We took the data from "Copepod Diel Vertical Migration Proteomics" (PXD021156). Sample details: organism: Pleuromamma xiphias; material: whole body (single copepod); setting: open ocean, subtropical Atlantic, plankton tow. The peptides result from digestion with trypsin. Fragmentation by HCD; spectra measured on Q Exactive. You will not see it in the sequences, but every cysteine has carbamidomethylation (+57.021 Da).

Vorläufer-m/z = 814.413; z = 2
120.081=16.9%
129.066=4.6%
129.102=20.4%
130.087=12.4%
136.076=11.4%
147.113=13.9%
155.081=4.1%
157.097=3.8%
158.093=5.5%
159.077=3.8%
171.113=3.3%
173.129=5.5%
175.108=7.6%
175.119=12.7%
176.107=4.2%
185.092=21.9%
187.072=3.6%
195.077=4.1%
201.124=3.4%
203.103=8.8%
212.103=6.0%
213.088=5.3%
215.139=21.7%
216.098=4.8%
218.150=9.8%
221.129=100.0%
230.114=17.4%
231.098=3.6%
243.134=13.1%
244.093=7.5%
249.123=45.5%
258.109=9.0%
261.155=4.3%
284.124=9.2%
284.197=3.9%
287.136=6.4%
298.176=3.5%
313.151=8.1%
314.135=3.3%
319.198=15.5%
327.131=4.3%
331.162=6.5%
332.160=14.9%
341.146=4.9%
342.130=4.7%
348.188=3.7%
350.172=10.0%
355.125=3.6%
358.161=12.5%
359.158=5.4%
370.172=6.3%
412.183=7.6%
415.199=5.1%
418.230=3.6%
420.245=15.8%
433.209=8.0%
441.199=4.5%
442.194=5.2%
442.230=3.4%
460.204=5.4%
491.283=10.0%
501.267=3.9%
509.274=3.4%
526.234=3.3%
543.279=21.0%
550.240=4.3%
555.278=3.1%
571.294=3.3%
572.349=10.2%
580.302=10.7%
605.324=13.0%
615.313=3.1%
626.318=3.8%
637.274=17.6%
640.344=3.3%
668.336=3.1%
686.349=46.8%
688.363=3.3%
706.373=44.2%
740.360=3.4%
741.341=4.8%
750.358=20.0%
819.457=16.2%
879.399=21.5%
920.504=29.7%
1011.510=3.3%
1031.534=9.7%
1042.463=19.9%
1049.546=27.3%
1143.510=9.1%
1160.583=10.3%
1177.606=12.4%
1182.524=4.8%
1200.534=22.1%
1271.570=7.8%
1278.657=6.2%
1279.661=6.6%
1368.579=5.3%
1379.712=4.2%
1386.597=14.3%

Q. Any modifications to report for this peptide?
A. None.

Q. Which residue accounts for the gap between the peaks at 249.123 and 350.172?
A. Delta = 101.049; match: threonine (T) (residue mass 101.048).

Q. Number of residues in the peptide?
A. It contains 15 residues.

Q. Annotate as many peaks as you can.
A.
ion	m/z
y1	147.113
y2	218.150
y3	319.198
y4	420.245
y5	491.283
y6	605.324
y7	706.373
y8	819.457
y9	920.504
y10	1049.546
y11	1177.606
y12	1278.657
y13	1379.712
b2	249.123
b3	350.172
y1-H2O	129.102
y1-NH3	130.087
y2-NH3	201.124
y7-H2O	688.363
y10-H2O	1031.534
y11-NH3	1160.583
y11-H2O++	580.302
b3-H2O	332.160
b4-H2O	433.209
a2	221.129
int. TT-CO	175.108
int. TT-H2O	185.092
int. TT	203.103
int. TQ-H2O	212.103
int. ET-H2O	213.088
int. TI	215.139
int. TN	216.098
int. TQ	230.114
int. ET	231.098
int. QE	258.109
int. TNA	287.136
int. TTQ-H2O	313.151
int. TTQ	331.162
int. TQE-H2O	341.146
int. TQE	359.158
int. TTQE	460.204
imm(F)	120.081
y12 13C	1279.661

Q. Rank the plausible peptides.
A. TFTTQETITNATTAK
Confidence in the match: 0.99
Other candidates: -

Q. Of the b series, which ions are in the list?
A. b2 and b3.

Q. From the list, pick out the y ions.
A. y1, y2, y3, y4, y5, y6, y7, y8, y9, y10, y11, y12 and y13.